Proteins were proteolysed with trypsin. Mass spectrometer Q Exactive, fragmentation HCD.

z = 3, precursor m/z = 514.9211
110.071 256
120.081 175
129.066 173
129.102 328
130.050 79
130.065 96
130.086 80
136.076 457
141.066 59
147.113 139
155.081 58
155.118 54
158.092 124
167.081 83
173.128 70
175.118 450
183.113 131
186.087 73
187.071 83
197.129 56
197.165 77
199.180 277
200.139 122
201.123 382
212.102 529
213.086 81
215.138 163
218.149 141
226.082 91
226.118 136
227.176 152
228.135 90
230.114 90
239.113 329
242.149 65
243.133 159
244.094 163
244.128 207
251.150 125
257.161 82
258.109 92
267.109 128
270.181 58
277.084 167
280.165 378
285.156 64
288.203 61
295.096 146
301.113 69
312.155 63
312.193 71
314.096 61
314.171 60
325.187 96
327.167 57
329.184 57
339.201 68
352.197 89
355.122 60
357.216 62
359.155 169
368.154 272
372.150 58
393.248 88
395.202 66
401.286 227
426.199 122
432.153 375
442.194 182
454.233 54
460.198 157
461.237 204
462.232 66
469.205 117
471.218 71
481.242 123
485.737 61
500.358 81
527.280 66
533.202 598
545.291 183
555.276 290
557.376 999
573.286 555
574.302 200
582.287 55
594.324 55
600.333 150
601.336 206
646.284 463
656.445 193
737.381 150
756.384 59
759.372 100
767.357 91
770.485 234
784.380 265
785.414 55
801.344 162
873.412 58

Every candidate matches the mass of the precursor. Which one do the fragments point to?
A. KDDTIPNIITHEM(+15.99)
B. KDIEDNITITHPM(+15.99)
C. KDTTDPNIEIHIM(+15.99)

Choose A, KDDTIPNIITHEM(+15.99). Matching b and y ions: 12 for A, 2 for B and 1 for C.

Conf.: 99%
Ion assignments: {"y(2)": 295.096, "y(3)": 432.153, "y(4)": 533.202, "y(5)": 646.284, "y(6)": 759.372, "y(7)": 873.412, "y(8)(2+)": 485.737, "b(2)": 244.128, "b(3)": 359.155, "b(4)": 460.198, "b(5)": 573.286, "b(7)": 784.380, "y(2)-H2O": 277.084, "y(3)-CH4SO": 368.154, "y(4)-CH4SO": 469.205, "y(5)-CH4SO": 582.287, "b(2)-H2O": 226.118, "b(4)-H2O": 442.194, "b(5)-H2O": 555.276, "b(7)-NH3": 767.357, "a(5)": 545.291, "a(7)": 756.384, "int TIP": 312.193, "int IPN": 325.187, "int ITH": 352.197, "int ITHE": 481.242, "Imm-H": 110.071}